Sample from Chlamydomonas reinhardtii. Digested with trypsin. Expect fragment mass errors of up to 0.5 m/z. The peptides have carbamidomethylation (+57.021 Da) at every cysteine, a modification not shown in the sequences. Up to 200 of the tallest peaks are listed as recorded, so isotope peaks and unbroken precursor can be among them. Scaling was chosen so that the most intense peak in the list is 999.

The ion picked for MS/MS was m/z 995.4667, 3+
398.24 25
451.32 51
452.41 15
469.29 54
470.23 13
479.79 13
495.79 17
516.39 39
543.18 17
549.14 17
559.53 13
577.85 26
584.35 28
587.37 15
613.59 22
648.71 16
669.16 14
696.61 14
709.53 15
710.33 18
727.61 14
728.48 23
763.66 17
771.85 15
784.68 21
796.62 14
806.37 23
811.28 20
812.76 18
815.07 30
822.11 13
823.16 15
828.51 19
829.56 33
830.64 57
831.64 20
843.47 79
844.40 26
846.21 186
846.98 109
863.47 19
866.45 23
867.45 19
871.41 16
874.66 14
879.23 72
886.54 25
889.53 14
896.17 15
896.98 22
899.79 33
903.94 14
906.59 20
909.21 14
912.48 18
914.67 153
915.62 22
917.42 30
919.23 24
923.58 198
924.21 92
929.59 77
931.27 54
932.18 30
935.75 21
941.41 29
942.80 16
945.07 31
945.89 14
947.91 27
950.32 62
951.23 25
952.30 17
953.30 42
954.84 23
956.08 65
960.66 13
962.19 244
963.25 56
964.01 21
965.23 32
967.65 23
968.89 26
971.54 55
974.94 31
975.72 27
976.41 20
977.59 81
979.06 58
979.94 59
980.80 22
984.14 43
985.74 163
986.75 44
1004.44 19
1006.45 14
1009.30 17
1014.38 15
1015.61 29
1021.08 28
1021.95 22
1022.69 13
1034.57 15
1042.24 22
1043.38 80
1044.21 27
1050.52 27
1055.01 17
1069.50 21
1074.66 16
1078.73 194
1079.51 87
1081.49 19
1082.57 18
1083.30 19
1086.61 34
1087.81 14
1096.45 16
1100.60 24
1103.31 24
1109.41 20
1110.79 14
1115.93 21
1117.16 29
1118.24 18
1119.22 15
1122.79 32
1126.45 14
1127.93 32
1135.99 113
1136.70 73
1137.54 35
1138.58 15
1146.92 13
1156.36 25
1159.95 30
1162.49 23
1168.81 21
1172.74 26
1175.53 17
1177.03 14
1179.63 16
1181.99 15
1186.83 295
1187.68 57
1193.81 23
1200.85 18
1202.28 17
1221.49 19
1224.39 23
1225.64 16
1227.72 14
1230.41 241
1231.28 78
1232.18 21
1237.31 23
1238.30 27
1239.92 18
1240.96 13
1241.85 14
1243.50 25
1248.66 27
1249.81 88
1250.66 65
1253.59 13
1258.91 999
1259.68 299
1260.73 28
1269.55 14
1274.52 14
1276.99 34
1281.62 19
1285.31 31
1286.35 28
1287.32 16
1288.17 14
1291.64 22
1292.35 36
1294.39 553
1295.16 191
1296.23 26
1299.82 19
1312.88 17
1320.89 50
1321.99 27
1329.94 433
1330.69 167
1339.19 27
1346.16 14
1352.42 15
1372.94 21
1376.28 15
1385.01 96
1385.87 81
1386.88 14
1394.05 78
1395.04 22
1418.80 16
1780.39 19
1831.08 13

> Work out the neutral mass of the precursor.
2983.378 Da, which is the difference m/z − 1.00728 multiplied by 3.

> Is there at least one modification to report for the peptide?
Negative.

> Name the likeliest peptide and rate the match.
TPQAAGSTDADAAAAGSSGTAAPVAAANDAGGRR
Assignment confidence: 0.99
Close rivals: -

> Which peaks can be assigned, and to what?
516.39 (y5); 843.47 (y19^2+); 914.67 (y21^2+); 985.74 (y23^2+); 1043.38 (y24^2+); 1078.73 (y25^2+); 1135.99 (y26^2+); 1186.83 (y27^2+); 1230.41 (y28^2+); 1258.91 (y29^2+); 1294.39 (y30^2+); 1329.94 (y31^2+); 962.19 (y33^3+); 398.24 (b4); 469.29 (b5); 1086.61 (b12); 1249.81 (y29-18^2+); 923.58 (y32-18^3+); 1385.01 (y32-18^2+ or y32-17^2+); 470.23 (b5 iso1); 1087.81 (b12 iso1)

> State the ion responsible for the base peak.
The peak at m/z 1258.91 is y29^2+: the last 29 residues (GSTDADAAAAGSSGTAAPVAAANDAGGRR), charge 2+.